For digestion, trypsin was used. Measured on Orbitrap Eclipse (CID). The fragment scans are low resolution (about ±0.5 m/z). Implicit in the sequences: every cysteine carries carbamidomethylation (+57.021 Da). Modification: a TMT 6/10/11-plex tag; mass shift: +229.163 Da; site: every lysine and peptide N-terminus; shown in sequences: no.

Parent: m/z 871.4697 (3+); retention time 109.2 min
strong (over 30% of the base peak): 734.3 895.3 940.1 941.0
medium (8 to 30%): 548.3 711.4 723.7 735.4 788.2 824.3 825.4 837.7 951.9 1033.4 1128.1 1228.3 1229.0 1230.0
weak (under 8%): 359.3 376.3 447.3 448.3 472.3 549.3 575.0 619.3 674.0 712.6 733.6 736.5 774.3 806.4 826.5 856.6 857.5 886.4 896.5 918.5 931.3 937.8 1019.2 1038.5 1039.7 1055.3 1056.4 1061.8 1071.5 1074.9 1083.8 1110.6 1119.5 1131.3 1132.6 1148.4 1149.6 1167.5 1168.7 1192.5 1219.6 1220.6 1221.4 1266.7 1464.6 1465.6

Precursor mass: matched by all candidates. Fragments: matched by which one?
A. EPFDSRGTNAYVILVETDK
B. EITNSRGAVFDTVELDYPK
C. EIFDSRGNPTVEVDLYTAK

(C)
b and y ions that find a matching peak: 6 for A, 7 for B and 27 for C.

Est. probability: 99%
Peak annotations:
- y1, 376.3
- y2, 447.3
- y2 iso1, 448.3
- b2, 472.3
- y3, 548.3
- y3 iso1, 549.3
- b3, 619.3
- b10++, 674.0
- y4, 711.4
- y4 iso1, 712.6
- b11++, 723.7
- b4, 734.3
- b4 iso1, 735.4
- b12++, 788.2
- y5, 824.3
- y5 iso1, 825.4
- b13++, 837.7
- b14++, 895.3
- y15++, 940.1
- b15++, 951.9
- b16++, 1033.4
- y7, 1038.5
- y7 iso1, 1039.7
- b8, 1148.4
- y8-H2O, 1149.6
- y8, 1167.5
- y8 iso1, 1168.7
- y9, 1266.7